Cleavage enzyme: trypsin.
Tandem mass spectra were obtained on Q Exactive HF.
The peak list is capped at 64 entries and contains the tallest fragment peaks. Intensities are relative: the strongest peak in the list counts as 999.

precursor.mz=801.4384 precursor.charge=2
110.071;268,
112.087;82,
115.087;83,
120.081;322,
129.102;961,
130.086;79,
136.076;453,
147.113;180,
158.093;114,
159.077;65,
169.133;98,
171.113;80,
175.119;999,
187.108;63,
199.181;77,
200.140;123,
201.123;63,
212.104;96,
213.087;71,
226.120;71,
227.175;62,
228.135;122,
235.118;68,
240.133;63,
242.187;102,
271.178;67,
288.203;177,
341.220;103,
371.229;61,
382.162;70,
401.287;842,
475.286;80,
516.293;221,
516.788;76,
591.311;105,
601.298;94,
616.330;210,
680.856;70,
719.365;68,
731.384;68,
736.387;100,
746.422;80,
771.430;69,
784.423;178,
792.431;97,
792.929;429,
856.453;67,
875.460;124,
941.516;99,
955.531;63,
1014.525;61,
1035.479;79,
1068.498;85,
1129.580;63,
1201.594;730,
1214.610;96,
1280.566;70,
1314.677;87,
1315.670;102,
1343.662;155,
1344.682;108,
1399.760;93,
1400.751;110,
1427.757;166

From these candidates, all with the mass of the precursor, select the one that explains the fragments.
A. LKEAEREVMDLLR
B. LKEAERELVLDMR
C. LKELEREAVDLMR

A - LKEAEREVMDLLR. Compare the matched b and y ions: 16 for A, 10 for B and 6 for C.

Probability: 99%
Ions assigned:
imm(R-NH3): 112.09
y1-NH3: 158.09
y1: 175.12
LL-CO internal: 199.18
LL internal: 227.18
b2: 242.19
y2-NH3: 271.18
y2: 288.20
b3: 371.23
y3: 401.29
y8 2+: 516.29
b10 2+: 601.30
y10 2+: 616.33
y11 2+: 680.86
y12-NH3 2+: 736.39
y6: 746.42
precursor-H2O 2+: 792.43
precursor-NH3 2+: 792.93
b7: 856.45
y7: 875.46
b8: 955.53
b10: 1201.59
y10-NH3: 1214.61
b11: 1314.68
b11 M+1: 1315.67
y11-NH3: 1343.66
a12: 1399.76
b12: 1427.76